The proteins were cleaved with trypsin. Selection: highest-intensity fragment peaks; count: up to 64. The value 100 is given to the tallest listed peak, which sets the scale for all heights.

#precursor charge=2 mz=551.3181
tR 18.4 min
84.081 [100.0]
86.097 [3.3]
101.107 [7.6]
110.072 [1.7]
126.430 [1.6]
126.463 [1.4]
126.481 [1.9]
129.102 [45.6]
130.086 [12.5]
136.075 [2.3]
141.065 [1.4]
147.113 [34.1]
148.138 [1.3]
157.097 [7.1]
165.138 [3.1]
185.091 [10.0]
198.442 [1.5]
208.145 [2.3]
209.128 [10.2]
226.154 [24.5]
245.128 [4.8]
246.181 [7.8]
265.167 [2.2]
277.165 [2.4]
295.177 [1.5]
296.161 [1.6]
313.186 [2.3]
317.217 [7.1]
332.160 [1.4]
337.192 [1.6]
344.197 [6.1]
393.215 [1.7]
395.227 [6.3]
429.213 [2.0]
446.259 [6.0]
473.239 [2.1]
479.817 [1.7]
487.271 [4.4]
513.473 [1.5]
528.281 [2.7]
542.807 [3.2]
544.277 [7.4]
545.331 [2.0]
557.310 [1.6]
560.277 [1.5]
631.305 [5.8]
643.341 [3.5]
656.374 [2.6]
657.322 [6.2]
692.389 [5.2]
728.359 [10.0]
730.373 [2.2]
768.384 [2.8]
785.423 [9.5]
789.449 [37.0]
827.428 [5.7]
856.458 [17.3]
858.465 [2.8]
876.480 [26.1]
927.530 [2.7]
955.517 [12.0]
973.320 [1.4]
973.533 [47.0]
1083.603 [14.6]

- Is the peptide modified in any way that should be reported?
  None.

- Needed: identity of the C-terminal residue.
  K = lysine.

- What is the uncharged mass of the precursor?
  The expression (m/z − 1.00728) × 2 evaluates to 1100.622 Da.

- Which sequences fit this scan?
  1) KPSPFVEAVK (99%)

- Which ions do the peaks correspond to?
  imm. K-NH3 at 84.081, y9 at 973.533, y1-H2O at 129.102, y7 at 789.449, y1 at 147.113, y8 at 876.480, b2 at 226.154, b8 at 856.458, y1-NH3 at 130.086, b9 at 955.517, b2-NH3 at 209.128, int(PS) at 185.091, b7 at 785.423, y2 at 246.181, a1 at 101.107, int(PFVEA) at 544.277, int(PS-CO) at 157.097, y3 at 317.217, y7++ at 395.227, int(PSPFVE) at 657.322, int(PFV) at 344.197, y4 at 446.259, y6 at 692.389, int(PF) at 245.128, y9++ at 487.271, int(PFVEAV) at 643.341, prec-NH3++ at 542.807, b7-NH3 at 768.384, y8-H2O at 858.465, a9 at 927.530, int(PSPFV) at 528.281, b6 at 656.374, b2-H2O at 208.145, b3 at 313.186, int(PFVE) at 473.239, y5 at 545.331, int(PSPF) at 429.213, b7++ at 393.215, b5 at 557.310, b3-NH3 at 296.161, b3-H2O at 295.177, int(SPF) at 332.160

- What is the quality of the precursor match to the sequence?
  The calculated value is m/z 551.3188, and the resulting error is -1.2 ppm.

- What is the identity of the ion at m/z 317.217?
  The peak at m/z 317.217 is assigned to y3, which represents the last 3 residues (AVK), charge 1+.

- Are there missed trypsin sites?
  Missed sites: 0.

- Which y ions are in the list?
  y1, y2, y3, y4, y5, y6, y7, y8 and y9.